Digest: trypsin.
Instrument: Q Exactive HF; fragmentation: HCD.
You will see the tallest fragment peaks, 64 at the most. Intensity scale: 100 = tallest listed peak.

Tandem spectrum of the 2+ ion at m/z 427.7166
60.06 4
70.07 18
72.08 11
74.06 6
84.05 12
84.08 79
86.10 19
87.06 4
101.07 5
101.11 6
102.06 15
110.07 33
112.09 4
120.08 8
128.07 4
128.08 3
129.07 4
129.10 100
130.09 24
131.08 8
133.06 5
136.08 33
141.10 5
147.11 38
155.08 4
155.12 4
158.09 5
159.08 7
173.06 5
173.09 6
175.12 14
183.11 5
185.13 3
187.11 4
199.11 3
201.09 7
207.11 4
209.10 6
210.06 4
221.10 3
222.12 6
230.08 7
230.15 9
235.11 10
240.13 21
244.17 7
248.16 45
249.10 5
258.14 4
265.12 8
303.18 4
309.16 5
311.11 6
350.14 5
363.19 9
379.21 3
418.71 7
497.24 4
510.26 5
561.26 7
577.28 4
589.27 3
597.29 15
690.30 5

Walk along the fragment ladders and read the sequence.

The uncharged mass of the precursor at m/z 427.7166 (2+) is 853.419 Da.

y series | from C-terminus | start H2O + H+ (19.018):
y1 147.11: +128.09 = K
y2 248.16: +101.05 = T
y3 363.19: +115.03 = D
y4 510.26: +147.07 = F
y5 597.29: +87.03 = S
Step from the final y ion to the whole peptide (MH+): 257.14 = perhaps A + W, or E + K, or R + T (order unknown)

Partial sequence: [gap 257.14]SFDTK.

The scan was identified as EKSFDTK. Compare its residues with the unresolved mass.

The gap of 257.14 is EK, calculated 257.138.
The whole peptide comes to 853.418 Da, against 853.419 measured.

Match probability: 99%
Assigned peaks:
ion	m/z
y1-H2O	129.10
immonium K-NH3	84.08
y2	248.16
y1	147.11
y1-NH3	130.09
b2-H2O	240.13
a1	102.06
y5	597.29
immonium E-H2O	84.05
y3	363.19
a2	230.15
immonium F	120.08
parent-H2O++	418.71
immonium T	74.06
immonium K	101.11
y4	510.26
int SFD	350.14
b2	258.14
b5-H2O	589.27